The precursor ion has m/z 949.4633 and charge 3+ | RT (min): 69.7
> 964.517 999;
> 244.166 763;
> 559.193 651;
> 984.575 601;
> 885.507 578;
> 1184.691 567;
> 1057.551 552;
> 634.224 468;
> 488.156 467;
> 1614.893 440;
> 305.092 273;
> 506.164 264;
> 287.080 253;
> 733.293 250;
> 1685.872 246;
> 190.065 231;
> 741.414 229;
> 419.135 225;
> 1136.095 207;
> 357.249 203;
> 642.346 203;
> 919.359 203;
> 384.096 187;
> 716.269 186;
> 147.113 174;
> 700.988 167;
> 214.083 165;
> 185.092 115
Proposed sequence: [Carbamidomethyl]-C[Carbamidomethyl]SNSAGVGEPSETTEVTVVGDKLDIPK, leaning, 75% / something else, doubtful, 25%
Measured neutral mass: 2845.368 Da
Identified fragments:
> 964.517 999 [y18++];
> 244.166 763 [y2+];
> 559.193 651 [b5-H2O+];
> 984.575 601 [y9+];
> 885.507 578 [y8+];
> 1184.691 567 [y11+];
> 1057.551 552 [y20++];
> 634.224 468 [b6+];
> 488.156 467 [b4-H2O+];
> 1614.893 440 [y15+];
> 305.092 273 [b2+];
> 506.164 264 [b4+];
> 287.080 253 [b2-H2O+];
> 733.293 250 [b7+];
> 1685.872 246 [unknown];
> 190.065 231 [a1+];
> 741.414 229 [unknown];
> 419.135 225 [b3+];
> 1136.095 207 [unknown];
> 357.249 203 [y3+];
> 642.346 203 [unknown];
> 919.359 203 [b9+];
> 384.096 187 [unknown];
> 716.269 186 [b7-NH3+];
> 147.113 174 [y1+];
> 700.988 167 [unknown];
> 214.083 165 [unknown];
> 185.092 115 [PS internal]

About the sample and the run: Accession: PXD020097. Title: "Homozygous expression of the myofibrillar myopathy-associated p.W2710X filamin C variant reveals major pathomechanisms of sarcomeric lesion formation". Species: Mus musculus. Recorded for this sample: material: soleus muscle fiber sarcoplasm, laser-microdissected; extract: tryptic digest. The digestion used trypsin. Analysis was carried out on Q Exactive.